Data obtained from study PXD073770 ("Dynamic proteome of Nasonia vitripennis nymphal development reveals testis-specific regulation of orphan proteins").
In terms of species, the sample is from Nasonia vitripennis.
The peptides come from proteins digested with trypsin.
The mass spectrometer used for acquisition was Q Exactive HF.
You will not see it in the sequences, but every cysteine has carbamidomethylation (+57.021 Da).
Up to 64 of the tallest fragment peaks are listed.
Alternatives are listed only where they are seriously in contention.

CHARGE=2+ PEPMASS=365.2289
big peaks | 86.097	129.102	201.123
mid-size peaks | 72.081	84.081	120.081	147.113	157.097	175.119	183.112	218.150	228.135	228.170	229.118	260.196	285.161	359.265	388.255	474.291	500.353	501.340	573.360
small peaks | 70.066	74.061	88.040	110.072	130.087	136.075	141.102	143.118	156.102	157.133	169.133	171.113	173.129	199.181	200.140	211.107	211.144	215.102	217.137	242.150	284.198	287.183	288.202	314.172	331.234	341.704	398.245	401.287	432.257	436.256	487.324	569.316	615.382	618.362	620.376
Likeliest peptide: DLIGIAK
Assignment confidence: very strong
Also possible: none in contention
Molecular formula: C33H60N8O10; Explained intensity: 60%; Cleavages seen: 5 of 6; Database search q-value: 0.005; Observed mass: 728.443 Da
Identified fragments:
147.113 y1
218.150 y2
331.234 y3
388.255 y4
501.340 y5
229.118 b2
129.102 y1-H2O
130.087 y1-NH3
200.140 y2-H2O
211.107 b2-H2O
88.040 a1
201.123 a2
242.150 internal GIA
284.198 internal LIG
84.081 imm(K-NH3)
86.097 imm(L/I)